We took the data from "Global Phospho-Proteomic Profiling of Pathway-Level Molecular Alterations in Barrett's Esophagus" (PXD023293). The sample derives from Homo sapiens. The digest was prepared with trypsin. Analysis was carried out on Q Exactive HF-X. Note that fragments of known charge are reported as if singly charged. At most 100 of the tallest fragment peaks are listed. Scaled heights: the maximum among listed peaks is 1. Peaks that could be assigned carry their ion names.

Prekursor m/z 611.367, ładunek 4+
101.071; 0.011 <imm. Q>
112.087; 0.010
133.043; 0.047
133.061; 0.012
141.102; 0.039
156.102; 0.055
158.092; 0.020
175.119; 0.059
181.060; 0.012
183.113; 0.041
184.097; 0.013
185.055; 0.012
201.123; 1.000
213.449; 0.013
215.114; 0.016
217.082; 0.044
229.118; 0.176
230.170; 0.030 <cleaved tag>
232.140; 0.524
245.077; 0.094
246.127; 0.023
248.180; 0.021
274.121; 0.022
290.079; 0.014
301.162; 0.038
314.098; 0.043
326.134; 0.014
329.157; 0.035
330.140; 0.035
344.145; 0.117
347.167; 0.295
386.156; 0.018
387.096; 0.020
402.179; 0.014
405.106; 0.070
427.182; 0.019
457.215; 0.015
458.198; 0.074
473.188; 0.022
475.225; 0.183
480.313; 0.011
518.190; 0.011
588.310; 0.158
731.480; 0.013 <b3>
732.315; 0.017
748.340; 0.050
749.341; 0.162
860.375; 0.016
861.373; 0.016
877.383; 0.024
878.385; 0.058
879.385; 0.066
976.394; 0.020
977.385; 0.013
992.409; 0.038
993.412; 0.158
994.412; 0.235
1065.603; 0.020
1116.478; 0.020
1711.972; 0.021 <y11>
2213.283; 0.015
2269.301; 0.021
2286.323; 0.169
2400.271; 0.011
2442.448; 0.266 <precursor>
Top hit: (+229.16)-SGK(+229.16)PPLQNNEK(+229.16)EGK(+229.16)
Confidence in the match: 60%
Not ruled out: none close
Measured neutral mass: 2441.439 Da